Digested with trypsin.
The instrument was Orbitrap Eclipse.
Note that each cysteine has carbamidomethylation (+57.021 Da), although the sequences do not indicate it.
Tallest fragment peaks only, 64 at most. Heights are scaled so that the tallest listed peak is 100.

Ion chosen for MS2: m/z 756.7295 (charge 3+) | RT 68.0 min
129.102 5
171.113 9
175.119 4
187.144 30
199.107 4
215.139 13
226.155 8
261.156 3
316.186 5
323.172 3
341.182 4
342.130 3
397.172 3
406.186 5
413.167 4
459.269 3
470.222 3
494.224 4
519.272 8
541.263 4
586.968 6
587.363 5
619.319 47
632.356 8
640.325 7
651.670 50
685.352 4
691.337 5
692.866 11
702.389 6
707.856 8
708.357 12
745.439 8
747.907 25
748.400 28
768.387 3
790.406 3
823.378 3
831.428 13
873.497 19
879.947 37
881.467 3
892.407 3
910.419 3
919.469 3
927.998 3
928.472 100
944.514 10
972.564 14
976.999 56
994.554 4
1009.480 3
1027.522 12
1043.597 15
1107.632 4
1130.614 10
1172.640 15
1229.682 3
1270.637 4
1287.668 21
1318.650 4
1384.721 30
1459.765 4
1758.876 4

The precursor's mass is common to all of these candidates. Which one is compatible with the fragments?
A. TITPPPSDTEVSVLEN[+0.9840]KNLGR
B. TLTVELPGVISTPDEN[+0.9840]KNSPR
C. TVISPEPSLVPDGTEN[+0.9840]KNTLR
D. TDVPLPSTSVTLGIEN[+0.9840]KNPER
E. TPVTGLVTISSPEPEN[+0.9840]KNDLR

Answer A: TITPPPSDTEVSVLEN[+0.9840]KNLGR. The b and y ion matches total 16 for A, 5 for B, 1 for C, 2 for D and 2 for E.

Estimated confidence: almost certain
Interpreted peaks: 171.113 = int(LG), 175.119 = y1, 187.144 = a2, 199.107 = int(TP), 215.139 = b2, 316.186 = b3, 397.172 = int(PPSD), 459.269 = y4, 494.224 = int(PPPSD), 587.363 = y5, 651.670 = y18+++, 685.352 = y19+++, 702.389 = y6, 831.428 = y7, 879.947 = y16++, 919.469 = y17-H2O++, 928.472 = y17++, 944.514 = y8, 976.999 = y18++, 1027.522 = y19++, 1130.614 = y10, 1229.682 = y11, 1459.765 = y13, 1758.876 = y16